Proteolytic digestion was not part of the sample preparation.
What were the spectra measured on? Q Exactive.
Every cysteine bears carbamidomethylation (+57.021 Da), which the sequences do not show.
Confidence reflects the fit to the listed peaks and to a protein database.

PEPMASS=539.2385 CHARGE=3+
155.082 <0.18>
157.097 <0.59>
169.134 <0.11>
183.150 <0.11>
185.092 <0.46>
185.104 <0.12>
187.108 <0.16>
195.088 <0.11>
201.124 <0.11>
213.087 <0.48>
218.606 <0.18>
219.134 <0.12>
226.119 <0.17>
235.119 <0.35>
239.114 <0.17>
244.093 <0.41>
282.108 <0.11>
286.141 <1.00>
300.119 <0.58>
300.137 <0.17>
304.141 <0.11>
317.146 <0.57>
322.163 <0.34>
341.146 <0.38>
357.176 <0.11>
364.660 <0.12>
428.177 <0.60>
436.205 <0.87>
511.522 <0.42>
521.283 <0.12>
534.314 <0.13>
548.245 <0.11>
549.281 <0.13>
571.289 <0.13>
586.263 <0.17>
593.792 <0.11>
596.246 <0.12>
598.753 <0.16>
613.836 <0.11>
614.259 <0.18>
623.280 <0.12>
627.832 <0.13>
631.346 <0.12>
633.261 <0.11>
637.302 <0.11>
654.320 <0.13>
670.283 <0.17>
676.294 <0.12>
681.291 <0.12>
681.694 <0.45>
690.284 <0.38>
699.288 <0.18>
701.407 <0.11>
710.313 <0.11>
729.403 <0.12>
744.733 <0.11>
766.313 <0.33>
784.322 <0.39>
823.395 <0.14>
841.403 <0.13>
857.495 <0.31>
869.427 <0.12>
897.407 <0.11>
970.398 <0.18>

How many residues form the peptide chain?
15 residues long.

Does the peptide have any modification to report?
No.

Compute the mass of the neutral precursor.
That works out to 1614.694 Da: (m/z − 1.00728) × 3.

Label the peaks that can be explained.
219.134 (y2), 654.320 (y6), 185.092 (b2), 300.119 (b3), 428.177 (b4), 614.259 (b5), 598.753 (b11++), 699.288 (b13++), 201.124 (y2-H2O), 897.407 (y9-H2O), 282.108 (b3-H2O), 596.246 (b5-H2O), 633.261 (b12-H2O++), 690.284 (b13-H2O++), 157.097 (a2), 586.263 (a5), 341.146 (internal PDQ), 549.281 (internal PHSNI)

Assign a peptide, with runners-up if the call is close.
#1 SPDQWSSSSPHSNIS 99%

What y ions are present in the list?
y2 and y6.

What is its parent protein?
Neurogenic locus notch homolog protein 1 (Notch1, Q01705, Mus musculus), residues 2492 to 2506.

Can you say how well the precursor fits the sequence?
The expected m/z is 539.2376, making the error +1.6 ppm.